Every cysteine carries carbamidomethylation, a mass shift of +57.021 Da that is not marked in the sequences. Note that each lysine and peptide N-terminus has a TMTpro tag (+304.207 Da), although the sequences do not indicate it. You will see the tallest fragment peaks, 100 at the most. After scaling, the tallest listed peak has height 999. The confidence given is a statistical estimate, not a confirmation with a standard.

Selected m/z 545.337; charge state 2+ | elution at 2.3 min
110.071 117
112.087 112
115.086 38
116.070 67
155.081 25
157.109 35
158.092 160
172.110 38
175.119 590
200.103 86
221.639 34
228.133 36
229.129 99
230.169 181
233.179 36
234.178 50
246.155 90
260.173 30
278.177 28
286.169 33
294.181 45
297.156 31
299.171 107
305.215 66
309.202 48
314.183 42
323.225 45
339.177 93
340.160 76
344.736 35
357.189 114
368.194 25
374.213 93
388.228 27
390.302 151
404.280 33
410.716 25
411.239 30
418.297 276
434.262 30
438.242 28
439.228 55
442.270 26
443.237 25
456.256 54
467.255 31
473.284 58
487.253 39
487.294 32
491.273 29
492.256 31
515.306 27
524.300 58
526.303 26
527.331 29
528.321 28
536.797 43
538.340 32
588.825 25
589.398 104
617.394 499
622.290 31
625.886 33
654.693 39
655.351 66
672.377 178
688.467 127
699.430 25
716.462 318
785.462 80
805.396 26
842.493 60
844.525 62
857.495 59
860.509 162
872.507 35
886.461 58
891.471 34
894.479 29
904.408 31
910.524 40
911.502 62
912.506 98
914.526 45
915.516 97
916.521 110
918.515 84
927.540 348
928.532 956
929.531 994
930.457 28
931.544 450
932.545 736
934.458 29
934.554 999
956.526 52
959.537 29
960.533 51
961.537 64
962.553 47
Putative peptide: LQAVQAR
Estimated confidence: 0.95
Lower-ranked matches: none found
Modifications: only the fixed ones
Formula: C41[13C]7H85N13[15N]2O13
Theoretical neutral mass: 1088.6627 Da
Matched intensity: 30%
Cleavages seen: 5 of 6
Species: Homo sapiens
Measured neutral mass: 1088.659 Da
Peaks accounted for:
immonium R-NH3	112.087
y(1)-H2O	157.109
y(1)-NH3	158.092
y(1)	175.119
y(2)-NH3	229.129
y(2)	246.155
internal QAV	299.171
whole tag	305.215
y(3)-NH3	357.189
y(3)	374.213
a(1)	390.302
b(1)	418.297
y(4)-NH3	456.256
y(4)	473.284
a(3)	589.398
b(3)	617.394
y(6)-NH3	655.351
y(6)	672.377
a(4)	688.467
b(4)-NH3	699.430
b(4)	716.462
b(5)	844.525

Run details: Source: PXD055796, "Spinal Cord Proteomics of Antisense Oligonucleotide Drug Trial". The sample was sourced from Homo sapiens. Sample conditions: run type: fraction series; material: spinal cord tissue; extract: high-pH reversed-phase peptide fraction; fraction: 87. The digest was prepared with trypsin. Fragmentation: HCD; instrument: Orbitrap Astral.